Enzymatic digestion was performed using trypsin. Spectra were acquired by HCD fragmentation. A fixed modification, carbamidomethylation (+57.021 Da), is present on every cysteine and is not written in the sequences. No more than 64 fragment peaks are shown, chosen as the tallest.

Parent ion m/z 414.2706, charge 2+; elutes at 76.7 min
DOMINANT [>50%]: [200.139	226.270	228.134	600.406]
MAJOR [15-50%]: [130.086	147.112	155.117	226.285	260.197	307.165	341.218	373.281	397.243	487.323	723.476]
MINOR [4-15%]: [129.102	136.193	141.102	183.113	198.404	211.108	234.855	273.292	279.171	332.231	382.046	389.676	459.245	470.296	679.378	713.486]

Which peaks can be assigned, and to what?
- 147.112: y1
- 260.197: y2
- 373.281: y3
- 487.323: y4
- 600.406: y5
- 713.486: y6
- 228.134: b2
- 341.218: b3
- 129.102: y1-H2O
- 130.086: y1-NH3
- 470.296: y4-NH3
- 211.108: b2-NH3
- 200.139: a2

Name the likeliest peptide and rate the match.
* NLINLLK | 99%

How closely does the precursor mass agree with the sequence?
The deviation from the calculated m/z of 414.2711 is -1.2 ppm.